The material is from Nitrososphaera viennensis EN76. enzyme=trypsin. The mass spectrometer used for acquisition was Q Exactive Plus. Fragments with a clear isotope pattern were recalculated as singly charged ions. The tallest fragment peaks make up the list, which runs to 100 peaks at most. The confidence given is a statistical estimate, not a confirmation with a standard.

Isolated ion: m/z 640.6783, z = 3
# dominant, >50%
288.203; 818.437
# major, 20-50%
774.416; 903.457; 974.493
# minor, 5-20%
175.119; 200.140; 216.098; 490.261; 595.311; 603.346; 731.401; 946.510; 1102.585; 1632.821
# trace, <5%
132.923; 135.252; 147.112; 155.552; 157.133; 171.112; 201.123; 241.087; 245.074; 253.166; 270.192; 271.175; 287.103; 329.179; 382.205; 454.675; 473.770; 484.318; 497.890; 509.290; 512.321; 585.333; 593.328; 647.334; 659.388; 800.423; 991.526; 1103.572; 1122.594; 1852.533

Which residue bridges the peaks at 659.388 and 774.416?
The interval measures 115.028 and matches aspartate (D), residue mass 115.027.

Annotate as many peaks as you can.
175.119 = y1+ +R; 288.203 = y2+ +L; 490.261 = y4+ +SD; 603.346 = y5+ +L; 731.401 = y6+ +Q; 818.437 = y7+ +S; 473.770 = y8++ +K; 509.290 = y9++ +A; 270.192 = b2+ +LR; 512.321 = b4+ +EI; 659.388 = b5+ +F; 774.416 = b6+ +D; 903.457 = b7+ +E; 974.493 = b8+ +A; 1102.585 = b9+ +K; 595.311 = b10++ +S; 1632.821 = b14+; 271.175 = y2-NH3+; 585.333 = y5-H2O+; 800.423 = y7-H2O+; 253.166 = b2-NH3+; 382.205 = b3-NH3+; 200.140 = int. AK; 201.123 = int. LS; 216.098 = int. SQ; 329.179 = int. EAK

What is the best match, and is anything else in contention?
LREIFDEAKSQLSDLR
Posterior probability: 0.99
Lower-ranked matches: -

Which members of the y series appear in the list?
y1, y2, y4, y5, y6, y7, y8 and y9.

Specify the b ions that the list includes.
b2, b4, b5, b6, b7, b8, b9, b10 and b14.